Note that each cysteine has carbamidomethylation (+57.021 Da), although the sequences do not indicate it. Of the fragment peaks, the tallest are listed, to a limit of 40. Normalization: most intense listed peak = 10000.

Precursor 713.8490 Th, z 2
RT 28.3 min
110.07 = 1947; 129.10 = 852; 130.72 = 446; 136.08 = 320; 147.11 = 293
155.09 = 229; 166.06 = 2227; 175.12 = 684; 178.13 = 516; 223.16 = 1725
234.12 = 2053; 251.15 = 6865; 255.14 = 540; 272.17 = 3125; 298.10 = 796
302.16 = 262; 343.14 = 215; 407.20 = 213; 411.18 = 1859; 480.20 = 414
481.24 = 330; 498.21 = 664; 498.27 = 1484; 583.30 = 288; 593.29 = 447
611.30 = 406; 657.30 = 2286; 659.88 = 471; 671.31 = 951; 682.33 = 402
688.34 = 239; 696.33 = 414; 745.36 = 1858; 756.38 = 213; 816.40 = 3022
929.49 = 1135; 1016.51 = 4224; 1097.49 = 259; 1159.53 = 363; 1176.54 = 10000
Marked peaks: H immonium at 110.07; y1 at 175.12; a2 at 223.16; b2 at 251.15; y2-NH3 at 255.14; y2 at 272.17; internal HC at 298.10; b3 at 411.18; b4-H2O at 480.20; y4-NH3 at 481.24; b4 at 498.21; y4 at 498.27; a5 at 583.30; b5-H2O at 593.29; b5 at 611.30; y11++ at 657.30; y5-NH3 at 671.31; b6 at 682.33; y5 at 688.34; y6 at 745.36; y7 at 816.40; y8 at 929.49; y9 at 1016.51; y10-NH3 at 1159.53; y10 at 1176.54
First choice: LHCSIAGW[Trp->Kynurenin]PEPR (0.90)
Backbone bonds with an ion: 10 of 11; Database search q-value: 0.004; Species: Homo sapiens; Neutral mass: 1425.683 Da; Residues whose order the peaks leave open: P9-E10

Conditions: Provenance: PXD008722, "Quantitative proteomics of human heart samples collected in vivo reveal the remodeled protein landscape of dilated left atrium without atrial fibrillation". This one is from Homo sapiens. Sample details: material: right atrium biopsy; clinical group: mitral valve regurgitation; fraction: 10. The digestion used trypsin. Acquisition details: instrument Q Exactive, fragmentation HCD.